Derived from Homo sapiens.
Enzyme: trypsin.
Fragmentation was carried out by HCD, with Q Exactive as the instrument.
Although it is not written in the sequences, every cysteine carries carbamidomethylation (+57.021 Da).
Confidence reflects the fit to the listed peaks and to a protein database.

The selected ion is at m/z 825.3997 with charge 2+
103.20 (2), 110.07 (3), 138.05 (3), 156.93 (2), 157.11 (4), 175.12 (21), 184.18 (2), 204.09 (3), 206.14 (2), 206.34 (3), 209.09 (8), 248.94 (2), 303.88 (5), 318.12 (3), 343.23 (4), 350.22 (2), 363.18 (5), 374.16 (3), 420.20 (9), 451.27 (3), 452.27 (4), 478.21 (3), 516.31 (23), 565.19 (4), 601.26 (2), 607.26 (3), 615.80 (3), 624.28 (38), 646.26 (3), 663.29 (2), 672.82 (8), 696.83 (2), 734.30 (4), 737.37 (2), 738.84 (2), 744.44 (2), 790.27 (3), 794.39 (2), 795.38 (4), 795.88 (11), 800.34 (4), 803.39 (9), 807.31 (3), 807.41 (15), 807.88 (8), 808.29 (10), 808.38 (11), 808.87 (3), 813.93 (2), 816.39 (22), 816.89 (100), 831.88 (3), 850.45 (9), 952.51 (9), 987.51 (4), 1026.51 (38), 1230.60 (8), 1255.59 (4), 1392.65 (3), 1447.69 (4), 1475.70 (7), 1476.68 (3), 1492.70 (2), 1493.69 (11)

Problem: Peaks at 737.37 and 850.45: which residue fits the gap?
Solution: The separation is 113.08, consistent with leucine or isoleucine (L/I) at residue mass 113.08.

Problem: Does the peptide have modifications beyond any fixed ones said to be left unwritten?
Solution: No, there is none to report.

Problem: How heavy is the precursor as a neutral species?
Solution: That works out to 1648.785 Da: (m/z − 1.00728) × 2.

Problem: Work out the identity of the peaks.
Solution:
Imm-H 110.07
y1-H2O 157.11
y1 175.12
y3 420.20
b5-NH3 607.26
b10(2+) 615.80
b5 624.28
y5-NH3 646.26
y5 663.29
b11(2+) 672.82
y11(2+) 696.83
b6 737.37
y12-NH3(2+) 738.84
y6 800.34
parent-H2O(2+) 816.39
parent-NH3(2+) 816.89
b7 850.45
b8 987.51
y8 1026.51
b10 1230.60
y10 1255.59
y11 1392.65
a12 1447.69
b12 1475.70
y12-NH3 1476.68
y12 1493.69

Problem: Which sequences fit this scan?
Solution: RTHNDIIHNENMR [99%]

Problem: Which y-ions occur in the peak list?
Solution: y1, y3, y5, y6, y8, y10, y11 and y12.

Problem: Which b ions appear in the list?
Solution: b5, b6, b7, b8, b10, b11 and b12.

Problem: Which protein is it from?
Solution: Ezrin (EZR, P15311), residues 547 to 559.

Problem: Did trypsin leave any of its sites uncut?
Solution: Missed cleavage count: 1; located after R1.